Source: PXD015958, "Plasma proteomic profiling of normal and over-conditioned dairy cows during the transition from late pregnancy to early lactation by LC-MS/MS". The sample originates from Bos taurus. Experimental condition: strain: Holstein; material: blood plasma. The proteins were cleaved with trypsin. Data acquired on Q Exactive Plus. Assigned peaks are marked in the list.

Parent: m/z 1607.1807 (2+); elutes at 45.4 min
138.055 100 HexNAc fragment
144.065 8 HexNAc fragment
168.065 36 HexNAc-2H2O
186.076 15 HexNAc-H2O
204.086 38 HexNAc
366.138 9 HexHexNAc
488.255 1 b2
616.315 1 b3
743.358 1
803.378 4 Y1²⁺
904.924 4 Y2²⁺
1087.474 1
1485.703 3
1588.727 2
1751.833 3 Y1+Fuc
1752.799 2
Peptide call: [+229.1629]-EEQFN[+1809.6661]STYR isolated at M+1
Estimated confidence: fairly high
Could also be: none close
Modified residues: a TMT 6/10/11-plex tag on the N-terminus and an N-glycan of composition HexNAc5Hex4Fuc1 on N5 | Chemical formula: C128[13C]4H207N20[15N]O70 | Matched intensity: 96% | Backbone bonds with an ion: 2 of 8 | Measured neutral mass: 3212.347 Da (M+1 peak) | Residues whose order the peaks leave open: E1-E2, F4-R9